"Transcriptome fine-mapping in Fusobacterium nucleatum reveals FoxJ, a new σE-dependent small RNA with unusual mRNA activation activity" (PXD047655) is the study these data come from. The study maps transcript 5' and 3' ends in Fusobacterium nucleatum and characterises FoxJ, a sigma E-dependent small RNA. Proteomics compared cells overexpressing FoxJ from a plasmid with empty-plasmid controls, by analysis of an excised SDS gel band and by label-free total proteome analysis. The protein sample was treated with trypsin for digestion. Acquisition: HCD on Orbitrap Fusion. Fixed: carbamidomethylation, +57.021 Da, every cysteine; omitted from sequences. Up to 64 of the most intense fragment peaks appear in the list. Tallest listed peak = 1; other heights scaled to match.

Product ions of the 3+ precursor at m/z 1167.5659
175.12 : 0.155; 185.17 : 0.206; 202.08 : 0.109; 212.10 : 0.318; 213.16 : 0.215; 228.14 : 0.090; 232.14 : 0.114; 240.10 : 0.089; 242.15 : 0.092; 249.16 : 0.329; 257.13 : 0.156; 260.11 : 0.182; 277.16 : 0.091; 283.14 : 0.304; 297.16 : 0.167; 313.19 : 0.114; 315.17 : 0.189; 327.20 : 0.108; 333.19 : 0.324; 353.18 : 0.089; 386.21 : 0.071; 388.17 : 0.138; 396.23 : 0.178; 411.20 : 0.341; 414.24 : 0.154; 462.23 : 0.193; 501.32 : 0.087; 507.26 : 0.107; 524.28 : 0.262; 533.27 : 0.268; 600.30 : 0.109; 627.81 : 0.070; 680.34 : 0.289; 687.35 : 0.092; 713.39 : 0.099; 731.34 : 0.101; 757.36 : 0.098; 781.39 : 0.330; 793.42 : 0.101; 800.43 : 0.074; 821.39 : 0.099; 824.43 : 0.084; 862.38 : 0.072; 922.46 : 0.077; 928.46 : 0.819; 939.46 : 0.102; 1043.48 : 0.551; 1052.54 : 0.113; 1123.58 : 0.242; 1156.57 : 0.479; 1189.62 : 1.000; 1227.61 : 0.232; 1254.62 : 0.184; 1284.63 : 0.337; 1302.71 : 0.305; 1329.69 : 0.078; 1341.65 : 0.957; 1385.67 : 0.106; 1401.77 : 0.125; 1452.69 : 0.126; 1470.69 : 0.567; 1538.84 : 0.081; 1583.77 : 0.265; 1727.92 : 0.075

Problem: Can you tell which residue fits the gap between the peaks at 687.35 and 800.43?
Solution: The gap amounts to 113.08; the matching residue is leucine or isoleucine (L/I) at residue mass 113.08.

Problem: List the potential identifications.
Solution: LYPNAQLGKDDLAMMQQLEGGALDFTFAETGR (confidence 99%)

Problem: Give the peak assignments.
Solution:
y1 175.12
int PN 212.10
y2 232.14
int QL 242.15
a2 249.16
int QQ 257.13
int MQ 260.11
b2 277.16
int PNA 283.14
int AQL 313.19
y3 333.19
int MQQ 388.17
int PNAQ 411.20
int LGKD 414.24
y4 462.23
int PNAQL 524.28
y5 533.27
y6 680.34
b6 687.35
y7 781.39
b7 800.43
y8 928.46
y9 1043.48
y10 1156.57
y11 1227.61
y12 1284.63
y13 1341.65
y14-H2O 1452.69
y14 1470.69
y15 1583.77

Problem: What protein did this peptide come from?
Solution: Sialic acid-binding periplasmic protein SiaP (siaP, D5RBC6), residues 62 to 93.

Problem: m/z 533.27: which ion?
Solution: m/z 533.27 is assigned as y5, that is, the last 5 residues (AETGR), charge 1+.